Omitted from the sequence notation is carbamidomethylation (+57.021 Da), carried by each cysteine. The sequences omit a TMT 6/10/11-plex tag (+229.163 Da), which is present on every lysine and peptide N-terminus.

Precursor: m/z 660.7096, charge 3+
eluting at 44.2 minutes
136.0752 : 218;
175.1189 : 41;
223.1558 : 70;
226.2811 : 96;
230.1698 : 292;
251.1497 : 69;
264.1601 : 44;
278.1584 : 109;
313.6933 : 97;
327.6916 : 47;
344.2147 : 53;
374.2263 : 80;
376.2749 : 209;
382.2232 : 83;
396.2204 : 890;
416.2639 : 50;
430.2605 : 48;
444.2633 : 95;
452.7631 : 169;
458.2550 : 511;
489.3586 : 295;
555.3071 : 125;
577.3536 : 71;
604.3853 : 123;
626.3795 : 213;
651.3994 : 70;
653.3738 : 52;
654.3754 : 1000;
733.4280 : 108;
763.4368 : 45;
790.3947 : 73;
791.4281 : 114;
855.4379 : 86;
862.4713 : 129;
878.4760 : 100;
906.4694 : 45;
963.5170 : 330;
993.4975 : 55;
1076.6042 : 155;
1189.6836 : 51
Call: NNPVHLITEEDLK, 99%
PTMs: only the fixed ones | Chemical formula: C82[13C]8H148N20[15N]2O27 | Observed mass: 1979.107 Da | Order not shown by the fragments: none
Annotation: [(376.2749, "y1"), (489.3586, "y2"), (604.3853, "y3"), (733.4280, "y4"), (862.4713, "y5"), (963.5170, "y6"), (1076.6042, "y7"), (1189.6836, "y8"), (344.2147, "b1"), (458.2550, "b2"), (555.3071, "b3"), (654.3754, "b4"), (791.4281, "b5"), (396.2204, "b5++"), (452.7631, "b6++"), (430.2605, "a2"), (626.3795, "a4"), (763.4368, "a5"), (223.1558, "HL-CO internal"), (251.1497, "HL internal"), (230.1698, "whole tag")]

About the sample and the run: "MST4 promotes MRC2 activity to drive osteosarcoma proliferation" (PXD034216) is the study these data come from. Species sampled: Homo sapiens. Recorded for this sample: strain: SaOS-2; material: osteosarcoma cells; tmt mix: MST4 overexpression and empty vector control, three replicates each. Digestion of the proteins employed trypsin. The spectra come from Orbitrap Fusion, and fragmentation was by HCD.